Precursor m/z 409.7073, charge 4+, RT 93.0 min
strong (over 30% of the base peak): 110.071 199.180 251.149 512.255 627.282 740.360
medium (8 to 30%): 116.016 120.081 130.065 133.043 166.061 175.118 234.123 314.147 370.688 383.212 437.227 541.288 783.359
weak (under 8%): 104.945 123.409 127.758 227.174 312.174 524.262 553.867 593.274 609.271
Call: IHWSC[+57.0215]VIIDEAHR
Assignment confidence: firm, 99%
Could also be: nothing close
Mods: carbamidomethylation on C5
Formula: C72H110N22O20S
Precursor error: +0.8 ppm
Protein match: Chromodomain-helicase-DNA-binding protein 6 (CHD6, Q8TD26)
Neutral mass: 1634.800 Da
Order not fixed by the main ion series: I1-H2, C5-V6
Fragment assignments:
* 175.12 = y1 +R
* 312.17 = y2 +H
* 383.21 = y3 +A
* 512.26 = y4 +E
* 627.28 = y5 +D
* 314.15 = y5(2+)
* 740.36 = y6 +I
* 370.69 = y6(2+)
* 251.15 = b2 +IH
* 437.23 = b3 +W
* 524.26 = b4 +S
* 783.36 = b6 +C[+57.0215]V
* 609.27 = y5-H2O
* 199.18 = internal II-CO
* 227.17 = internal II
* 110.07 = Imm-H
* 133.04 = Imm-C(cam)

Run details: Sampled organism(s): Homo sapiens. Conditions of this sample: material: cultured cells; method: SILAC triplex (light, medium, heavy), Q Exactive HCD DDA; mixed cell types: embryonic stem cells, embryonic stem cell-derived MSC, bone marrow-derived MSC; extract: nuclear protein fraction; fraction: 7. Digest: trypsin. These are HCD spectra.